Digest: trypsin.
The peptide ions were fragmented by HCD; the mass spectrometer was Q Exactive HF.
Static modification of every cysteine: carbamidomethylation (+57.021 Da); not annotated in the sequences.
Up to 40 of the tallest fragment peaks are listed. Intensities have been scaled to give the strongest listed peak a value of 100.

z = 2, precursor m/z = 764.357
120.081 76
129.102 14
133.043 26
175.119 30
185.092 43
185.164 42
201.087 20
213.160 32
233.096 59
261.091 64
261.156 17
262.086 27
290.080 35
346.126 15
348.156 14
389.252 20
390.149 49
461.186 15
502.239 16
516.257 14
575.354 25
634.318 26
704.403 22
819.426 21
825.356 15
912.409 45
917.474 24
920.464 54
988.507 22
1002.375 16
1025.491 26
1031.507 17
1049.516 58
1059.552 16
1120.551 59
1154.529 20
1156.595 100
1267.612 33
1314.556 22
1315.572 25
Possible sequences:
1. EMFAETDESVNKK	very strong
Calculated mass: 1526.6923 Da
Explained intensity: 53%
Cleavages seen: 8 of 12
Fragment annotation:
120.081,F immonium
261.091,b2
233.096,a2
1120.551,y10
1049.516,y9
920.464,y8
390.149,b3-H2O
1267.612,y11
634.318,y11++
575.354,y5
704.403,y6
819.426,y7
389.252,y3
201.087,int. AE
1031.507,y9-H2O
461.186,b4-H2O
346.126,int. ETD
516.257,y9-H2O++
348.156,int. FAE
129.102,y1-H2O